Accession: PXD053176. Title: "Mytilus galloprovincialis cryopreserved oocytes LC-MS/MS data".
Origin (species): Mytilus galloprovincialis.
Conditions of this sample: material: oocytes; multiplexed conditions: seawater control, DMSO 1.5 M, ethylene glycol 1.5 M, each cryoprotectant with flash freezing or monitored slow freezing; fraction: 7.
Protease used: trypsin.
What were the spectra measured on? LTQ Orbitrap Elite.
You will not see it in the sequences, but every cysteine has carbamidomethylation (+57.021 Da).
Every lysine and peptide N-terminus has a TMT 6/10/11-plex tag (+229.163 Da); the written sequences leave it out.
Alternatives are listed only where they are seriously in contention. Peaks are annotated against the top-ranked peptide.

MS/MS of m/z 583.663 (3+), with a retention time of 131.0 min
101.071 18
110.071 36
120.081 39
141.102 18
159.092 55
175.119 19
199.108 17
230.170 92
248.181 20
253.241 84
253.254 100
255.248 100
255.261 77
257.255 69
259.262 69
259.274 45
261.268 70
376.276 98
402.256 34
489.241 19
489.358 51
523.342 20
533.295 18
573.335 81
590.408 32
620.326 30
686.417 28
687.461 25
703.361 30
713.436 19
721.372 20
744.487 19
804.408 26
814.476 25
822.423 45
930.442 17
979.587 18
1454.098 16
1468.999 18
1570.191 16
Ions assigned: 175.119 y1 +R | 573.335 y5 | 686.417 y6 +L | 814.476 y7 +Q | 402.256 b2 +AT | 533.295 b3 +M | 620.326 b4 +S | 721.372 b5 +T | 822.423 b6 +T | 703.361 b5-H2O | 804.408 b6-H2O | 101.071 imm. Q | 230.170 whole tag
Peptide candidates:
  ATMSTTLQLPTISR (prob. 99%)
Theoretical neutral mass: 1747.9705 Da
Intensity explained: 29%
Bond coverage: 9 of 13
Organism: Mytilus galloprovincialis
Order taken from the database: A1-T2, P10-S13